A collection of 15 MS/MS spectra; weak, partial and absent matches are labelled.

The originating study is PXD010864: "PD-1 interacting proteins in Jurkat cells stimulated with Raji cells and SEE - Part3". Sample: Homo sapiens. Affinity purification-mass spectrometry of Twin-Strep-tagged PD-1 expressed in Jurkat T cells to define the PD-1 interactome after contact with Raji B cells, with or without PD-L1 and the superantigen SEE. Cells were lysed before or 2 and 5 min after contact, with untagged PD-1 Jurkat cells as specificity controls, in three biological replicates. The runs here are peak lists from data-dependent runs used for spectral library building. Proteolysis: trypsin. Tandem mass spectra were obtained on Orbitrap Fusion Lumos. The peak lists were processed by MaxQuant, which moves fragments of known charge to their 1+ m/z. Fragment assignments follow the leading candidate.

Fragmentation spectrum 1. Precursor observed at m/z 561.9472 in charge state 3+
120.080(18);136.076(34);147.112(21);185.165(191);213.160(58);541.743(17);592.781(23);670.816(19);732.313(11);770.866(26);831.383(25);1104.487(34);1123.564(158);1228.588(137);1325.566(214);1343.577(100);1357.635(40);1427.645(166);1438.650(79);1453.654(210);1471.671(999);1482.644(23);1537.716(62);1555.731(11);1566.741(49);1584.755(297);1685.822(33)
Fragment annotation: no assignments
Candidate: unidentified

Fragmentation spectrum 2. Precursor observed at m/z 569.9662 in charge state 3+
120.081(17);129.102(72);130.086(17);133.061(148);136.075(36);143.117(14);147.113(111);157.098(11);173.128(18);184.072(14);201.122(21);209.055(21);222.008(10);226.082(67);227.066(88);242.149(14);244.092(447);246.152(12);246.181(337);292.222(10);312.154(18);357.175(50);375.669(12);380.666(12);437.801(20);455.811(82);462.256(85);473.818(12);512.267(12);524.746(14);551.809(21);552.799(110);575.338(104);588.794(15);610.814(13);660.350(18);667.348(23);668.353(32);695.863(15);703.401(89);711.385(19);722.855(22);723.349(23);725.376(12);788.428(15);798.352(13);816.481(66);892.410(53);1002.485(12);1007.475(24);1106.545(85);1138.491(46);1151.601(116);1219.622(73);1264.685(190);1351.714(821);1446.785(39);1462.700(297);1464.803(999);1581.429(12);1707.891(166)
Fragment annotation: no assignments
Candidate: no confident match

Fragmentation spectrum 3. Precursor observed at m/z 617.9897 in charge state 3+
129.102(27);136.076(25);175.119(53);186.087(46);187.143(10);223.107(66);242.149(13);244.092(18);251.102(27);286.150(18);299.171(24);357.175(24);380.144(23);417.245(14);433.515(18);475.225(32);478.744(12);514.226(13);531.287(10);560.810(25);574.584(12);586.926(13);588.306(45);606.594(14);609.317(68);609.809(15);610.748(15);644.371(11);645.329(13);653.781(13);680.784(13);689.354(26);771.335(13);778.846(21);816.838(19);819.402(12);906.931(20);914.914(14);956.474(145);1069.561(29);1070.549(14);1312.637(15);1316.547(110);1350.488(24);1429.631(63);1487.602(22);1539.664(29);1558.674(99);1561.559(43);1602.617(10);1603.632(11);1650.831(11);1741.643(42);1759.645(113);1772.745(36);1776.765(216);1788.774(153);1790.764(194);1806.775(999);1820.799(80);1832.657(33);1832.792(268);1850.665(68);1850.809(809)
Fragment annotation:
* 175.119 = y1
* 417.245 = y3
* 531.287 = y4
* 644.371 = y5
* 956.474 = y8
* 478.744 = y8^2
* 1069.561 = y9
* 1312.637 = y11
* 186.087 = b2
* 299.171 = b3
* 286.150 = y2-H2O
Candidate: ANLQIDQINT[Dehydrated]DLNLER
Certainty: long shot, 20%
Runners-up: ANLQIDQINTD[Dehydrated]LNLER, long shot, 20%
The fragments leave the site open.

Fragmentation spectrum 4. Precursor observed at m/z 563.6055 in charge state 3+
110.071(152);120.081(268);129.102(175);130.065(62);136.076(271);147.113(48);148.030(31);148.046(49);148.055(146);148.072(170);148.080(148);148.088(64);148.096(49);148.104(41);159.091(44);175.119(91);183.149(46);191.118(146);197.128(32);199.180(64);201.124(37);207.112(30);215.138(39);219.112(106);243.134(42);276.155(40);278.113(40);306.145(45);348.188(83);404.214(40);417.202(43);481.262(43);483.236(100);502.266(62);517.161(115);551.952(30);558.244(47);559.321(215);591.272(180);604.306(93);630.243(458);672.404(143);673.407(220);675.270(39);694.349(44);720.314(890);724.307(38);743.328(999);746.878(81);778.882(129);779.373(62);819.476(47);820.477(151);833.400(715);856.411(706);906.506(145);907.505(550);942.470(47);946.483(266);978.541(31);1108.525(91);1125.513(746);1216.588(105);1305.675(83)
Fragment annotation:
* 147.113 = y1
* 348.188 = y3
* 591.272 = y5
* 720.314 = y6
* 833.400 = y7
* 417.202 = y7^2
* 946.483 = y8
* 517.161 = b4
* 630.243 = b5
* 743.328 = b6
* 856.411 = b7
* 129.102 = y1-H2O
* 215.138 = internal-EI-CO
* 243.134 = internal-EI
Candidate: M[Oxidation]E[Dehydrated]EEILLLEDQNSK
Certainty: long shot, 30%
Runners-up: M[Oxidation]EEE[Dehydrated]ILLLEDQNSK, long shot, 30%; M[Oxidation]EE[Dehydrated]EILLLEDQNSK, long shot, 30%
The fragments leave the site open.

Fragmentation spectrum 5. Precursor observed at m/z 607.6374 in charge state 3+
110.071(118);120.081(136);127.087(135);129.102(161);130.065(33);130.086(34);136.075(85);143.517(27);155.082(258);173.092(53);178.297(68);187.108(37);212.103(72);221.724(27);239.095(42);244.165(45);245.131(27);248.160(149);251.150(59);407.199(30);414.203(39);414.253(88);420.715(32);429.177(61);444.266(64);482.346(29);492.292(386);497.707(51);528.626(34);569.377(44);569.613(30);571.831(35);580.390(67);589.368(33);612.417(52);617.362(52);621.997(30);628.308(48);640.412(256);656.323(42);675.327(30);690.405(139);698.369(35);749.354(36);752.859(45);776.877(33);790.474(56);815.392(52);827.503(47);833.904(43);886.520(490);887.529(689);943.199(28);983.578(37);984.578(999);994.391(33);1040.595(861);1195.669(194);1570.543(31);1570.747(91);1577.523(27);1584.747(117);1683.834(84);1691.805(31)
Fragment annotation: no assignments
Candidate: no reliable match

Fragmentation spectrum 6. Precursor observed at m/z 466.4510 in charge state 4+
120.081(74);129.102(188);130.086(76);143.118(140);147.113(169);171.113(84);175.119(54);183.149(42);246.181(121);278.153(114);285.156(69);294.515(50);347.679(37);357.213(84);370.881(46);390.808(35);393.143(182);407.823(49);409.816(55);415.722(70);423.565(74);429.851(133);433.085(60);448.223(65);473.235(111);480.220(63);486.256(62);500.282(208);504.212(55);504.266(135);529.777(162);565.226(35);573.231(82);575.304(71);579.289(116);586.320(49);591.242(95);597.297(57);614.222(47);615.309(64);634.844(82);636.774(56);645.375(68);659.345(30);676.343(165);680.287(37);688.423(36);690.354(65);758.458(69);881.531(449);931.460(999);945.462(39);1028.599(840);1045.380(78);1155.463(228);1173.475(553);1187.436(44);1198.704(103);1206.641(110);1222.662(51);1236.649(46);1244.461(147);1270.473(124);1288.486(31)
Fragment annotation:
* 147.113 = y1
* 246.181 = y2
* 504.266 = y4
* 575.304 = y5
* 676.343 = y6
* 1173.475 = y10
* 636.774 = y11^2
* 680.287 = y12^2
* 504.212 = b4
* 591.242 = b5
* 1187.436 = b10
* 1288.486 = b11
* 129.102 = y1-H2O
* 130.086 = y1-NH3
* 357.213 = y3-H2O
* 486.256 = y4-H2O
* 1155.463 = y10-H2O
* 573.231 = b5-H2O
* 1270.473 = b11-H2O
Candidate: KMEDSVGC[Carbamidomethyl]LETAEEVK and a calcium ion in place of two protons (+37.947 Da), position not fixed by the fragments
Certainty: very likely, 90%

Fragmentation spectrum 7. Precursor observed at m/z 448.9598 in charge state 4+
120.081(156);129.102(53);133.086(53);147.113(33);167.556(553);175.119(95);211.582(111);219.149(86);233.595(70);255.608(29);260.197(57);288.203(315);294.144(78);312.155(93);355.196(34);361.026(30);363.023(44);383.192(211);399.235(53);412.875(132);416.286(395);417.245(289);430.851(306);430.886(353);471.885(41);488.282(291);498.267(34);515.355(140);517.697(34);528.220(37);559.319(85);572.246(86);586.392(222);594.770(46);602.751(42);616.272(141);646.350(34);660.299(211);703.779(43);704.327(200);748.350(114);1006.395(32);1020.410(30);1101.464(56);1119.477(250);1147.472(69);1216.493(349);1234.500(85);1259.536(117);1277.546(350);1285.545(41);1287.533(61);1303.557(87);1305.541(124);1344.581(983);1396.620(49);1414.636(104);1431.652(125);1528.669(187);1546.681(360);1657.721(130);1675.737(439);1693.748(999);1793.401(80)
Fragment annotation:
* 175.119 = y1
* 288.203 = y2
* 417.245 = y3
* 488.282 = y4
* 559.319 = y5
* 646.350 = y6
* 1303.557 = y12
* 1431.652 = y13
* 1546.681 = y14
* 1693.748 = y15
* 517.697 = b9^2
* 1147.472 = b10
* 1234.500 = b11
* 1305.541 = b12
* 399.235 = y3-H2O
* 1285.545 = y12-H2O
* 1414.636 = y13-NH3
* 1528.669 = y14-H2O
* 1675.737 = y15-H2O
* 1216.493 = b11-H2O
* 1287.533 = b12-H2O
* 219.149 = a2
* 1119.477 = a10
* 1277.546 = a12
* 120.081 = immonium F
Candidate: VFDKDGNGYISAAELR with a calcium ion in place of two protons (+37.947 Da) (unlocalised)
Certainty: very likely, 90%

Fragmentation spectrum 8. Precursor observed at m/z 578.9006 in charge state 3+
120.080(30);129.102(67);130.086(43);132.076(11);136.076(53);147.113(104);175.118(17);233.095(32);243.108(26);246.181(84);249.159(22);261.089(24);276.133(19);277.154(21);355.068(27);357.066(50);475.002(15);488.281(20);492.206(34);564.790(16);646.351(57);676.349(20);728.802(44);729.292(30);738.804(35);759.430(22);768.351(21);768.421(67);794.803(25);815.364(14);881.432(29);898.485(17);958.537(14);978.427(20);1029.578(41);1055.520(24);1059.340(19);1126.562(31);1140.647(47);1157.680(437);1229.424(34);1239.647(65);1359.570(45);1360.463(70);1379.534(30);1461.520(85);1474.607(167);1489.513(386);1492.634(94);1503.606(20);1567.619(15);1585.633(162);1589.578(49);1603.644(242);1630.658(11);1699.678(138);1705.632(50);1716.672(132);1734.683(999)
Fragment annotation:
* 147.113 = y1
* 246.181 = y2
* 676.349 = y6
* 1359.570 = y12
* 1474.607 = y13
* 492.206 = y13^3
* 1603.644 = y14
* 261.089 = b2
* 1059.340 = b9
* 1360.463 = b12
* 1489.513 = b13
* 129.102 = y1-H2O
* 130.086 = y1-NH3
* 728.802 = y13-H2O^2
* 729.292 = y13-NH3^2
* 1585.633 = y14-H2O
* 233.095 = a2
* 1461.520 = a13
* 1734.683 = p
Candidate: MEDSVGC[Carbamidomethyl]LETAEEVK plus a calcium ion in place of two protons (+37.947 Da), site not determined
Certainty: very likely, 90%

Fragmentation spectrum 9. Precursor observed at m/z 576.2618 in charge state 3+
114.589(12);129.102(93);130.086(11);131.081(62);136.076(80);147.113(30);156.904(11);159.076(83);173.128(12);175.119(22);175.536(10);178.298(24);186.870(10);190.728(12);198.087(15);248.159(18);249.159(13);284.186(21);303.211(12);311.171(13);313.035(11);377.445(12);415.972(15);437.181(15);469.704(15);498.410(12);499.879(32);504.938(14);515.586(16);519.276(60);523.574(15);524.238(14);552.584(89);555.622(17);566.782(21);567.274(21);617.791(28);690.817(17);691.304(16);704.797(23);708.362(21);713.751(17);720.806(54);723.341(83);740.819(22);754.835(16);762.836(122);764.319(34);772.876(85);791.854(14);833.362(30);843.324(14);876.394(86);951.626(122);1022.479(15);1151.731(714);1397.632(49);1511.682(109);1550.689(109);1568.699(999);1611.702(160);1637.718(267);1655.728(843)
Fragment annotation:
* 147.113 = y1
* 248.159 = y2
* 617.791 = y11^2
* 1397.632 = y12
* 1511.682 = y13
* 1568.699 = y14
* 523.574 = y14^3
* 1655.728 = y15
* 552.584 = y15^3
* 159.076 = b2
* 129.102 = y1-H2O
* 130.086 = y1-NH3
* 690.817 = y12-NH3^2
* 1550.689 = y14-H2O
* 1637.718 = y15-H2O
* 198.087 = b3-H2O
* 131.081 = a2
* 136.076 = immonium Y
Candidate: ASGNYATVISHNPETK and a calcium ion in place of two protons (+37.947 Da), position not fixed by the fragments
Certainty: toss-up, 40%

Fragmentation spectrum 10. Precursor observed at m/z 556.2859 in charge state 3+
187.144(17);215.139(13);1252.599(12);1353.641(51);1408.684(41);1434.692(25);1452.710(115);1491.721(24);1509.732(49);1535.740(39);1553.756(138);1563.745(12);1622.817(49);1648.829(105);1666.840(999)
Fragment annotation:
* 1252.599 = y10
* 1353.641 = y11
* 1452.710 = y12
* 1553.756 = y13
* 215.139 = b2
* 1434.692 = y12-H2O
* 1535.740 = y13-H2O
* 187.144 = a2
* 1666.840 = p
Candidate: LTVTSQNLQLENLR with a calcium ion in place of two protons (+37.947 Da); the site is not settled
Certainty: toss-up, 40%

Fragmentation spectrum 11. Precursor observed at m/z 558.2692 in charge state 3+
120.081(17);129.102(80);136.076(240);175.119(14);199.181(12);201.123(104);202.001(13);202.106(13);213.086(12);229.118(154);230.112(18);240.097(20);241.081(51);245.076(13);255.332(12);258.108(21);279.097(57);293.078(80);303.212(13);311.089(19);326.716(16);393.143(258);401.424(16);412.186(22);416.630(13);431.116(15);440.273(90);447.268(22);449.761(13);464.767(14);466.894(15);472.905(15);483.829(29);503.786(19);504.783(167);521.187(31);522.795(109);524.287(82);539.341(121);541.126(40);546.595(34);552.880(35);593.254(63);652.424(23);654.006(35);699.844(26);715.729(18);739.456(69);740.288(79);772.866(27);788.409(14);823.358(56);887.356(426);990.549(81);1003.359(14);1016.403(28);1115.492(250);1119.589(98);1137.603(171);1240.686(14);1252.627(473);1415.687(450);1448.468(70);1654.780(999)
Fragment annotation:
* 303.212 = y2
* 440.273 = y3
* 539.341 = y4
* 652.424 = y5
* 326.716 = y5^2
* 739.456 = y6
* 447.268 = y8^2
* 504.783 = y9^2
* 1137.603 = y10
* 1252.627 = y11
* 1415.687 = y12
* 772.866 = y13^2
* 258.108 = b2
* 129.102 = y1-H2O
* 990.549 = y9-H2O
* 1119.589 = y10-H2O
* 240.097 = b2-H2O
* 241.081 = b2-NH3
* 1003.359 = b9-H2O
* 230.112 = a2
* 136.076 = immonium Y
Candidate: QEYDES[Formyl]GPSIVHRK
Certainty: very likely, 90%
Precursor error: +0.3 ppm | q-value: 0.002

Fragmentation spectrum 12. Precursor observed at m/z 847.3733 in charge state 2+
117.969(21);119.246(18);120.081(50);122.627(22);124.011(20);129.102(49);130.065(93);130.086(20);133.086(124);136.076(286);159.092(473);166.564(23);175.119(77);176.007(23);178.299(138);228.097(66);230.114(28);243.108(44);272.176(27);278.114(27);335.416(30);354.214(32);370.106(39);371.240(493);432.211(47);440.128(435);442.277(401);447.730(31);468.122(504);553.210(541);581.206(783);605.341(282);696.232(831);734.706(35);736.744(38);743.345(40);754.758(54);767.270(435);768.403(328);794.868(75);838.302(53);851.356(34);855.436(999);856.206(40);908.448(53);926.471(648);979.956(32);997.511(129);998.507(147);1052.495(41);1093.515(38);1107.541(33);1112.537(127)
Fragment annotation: no assignments
Candidate: no reliable match

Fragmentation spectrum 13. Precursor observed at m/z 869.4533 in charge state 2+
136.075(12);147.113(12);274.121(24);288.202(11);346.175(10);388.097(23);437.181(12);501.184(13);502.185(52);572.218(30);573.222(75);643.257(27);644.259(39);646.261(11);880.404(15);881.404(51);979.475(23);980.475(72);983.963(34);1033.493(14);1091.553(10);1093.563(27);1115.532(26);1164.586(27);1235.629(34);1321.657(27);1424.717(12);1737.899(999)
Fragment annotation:
* 288.202 = y2
* 1093.563 = b10
* 1321.657 = b12
* 1737.899 = p
Candidate: AVFVDLEPTVIDEIR and a sodium ion in place of a proton (+21.982 Da), position not fixed by the fragments
Certainty: toss-up, 40%

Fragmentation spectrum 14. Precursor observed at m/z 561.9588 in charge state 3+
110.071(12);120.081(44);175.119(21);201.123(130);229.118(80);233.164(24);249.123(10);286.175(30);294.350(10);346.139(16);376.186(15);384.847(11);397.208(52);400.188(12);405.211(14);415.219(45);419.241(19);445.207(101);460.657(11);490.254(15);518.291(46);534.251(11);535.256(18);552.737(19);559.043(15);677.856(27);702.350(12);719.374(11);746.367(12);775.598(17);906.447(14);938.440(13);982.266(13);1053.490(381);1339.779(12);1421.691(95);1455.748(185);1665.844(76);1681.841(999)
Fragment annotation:
* 175.119 = y1
* 405.211 = y3
* 518.291 = y4
* 677.856 = y10^2
* 1455.748 = y11
* 229.118 = b2
* 1053.490 = b8
* 719.374 = y11-H2O^2
* 746.367 = b12-H2O^2
* 201.123 = a2
Candidate: DLTDYLM[Oxidation]K[Carbamidomethyl]ILTER
Certainty: toss-up, 45%
Runners-up: DLTD[Carbamidomethyl]YLM[Oxidation]KILTER, long shot, 25%
The fragments leave the site open.

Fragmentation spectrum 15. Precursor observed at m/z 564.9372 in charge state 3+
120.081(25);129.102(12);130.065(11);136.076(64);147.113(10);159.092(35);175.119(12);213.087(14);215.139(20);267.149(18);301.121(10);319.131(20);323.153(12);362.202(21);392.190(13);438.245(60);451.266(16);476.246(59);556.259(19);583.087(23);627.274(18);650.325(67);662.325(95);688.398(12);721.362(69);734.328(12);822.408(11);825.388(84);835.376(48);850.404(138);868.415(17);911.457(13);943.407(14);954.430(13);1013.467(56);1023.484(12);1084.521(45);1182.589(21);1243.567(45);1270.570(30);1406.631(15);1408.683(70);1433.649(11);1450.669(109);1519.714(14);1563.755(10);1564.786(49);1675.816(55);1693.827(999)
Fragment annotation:
* 147.113 = y1
* 362.202 = y3
* 476.246 = y4
* 662.325 = y5
* 825.388 = y6
* 954.430 = y7
* 1450.669 = y12
* 1563.755 = y13
* 868.415 = b8
* 129.102 = y1-H2O
* 323.153 = y5-NH3^2
* 1433.649 = y12-NH3
* 438.245 = b4-H2O
* 650.325 = b6-H2O
* 721.362 = b7-H2O
* 850.404 = b8-H2O
* 1013.467 = b9-H2O
* 215.139 = a2
* 136.076 = immonium Y
* 159.092 = immonium W
Candidate: ELGRPDAEYWNSQK
Certainty: near certain, 99%
Precursor error: -0.3 ppm | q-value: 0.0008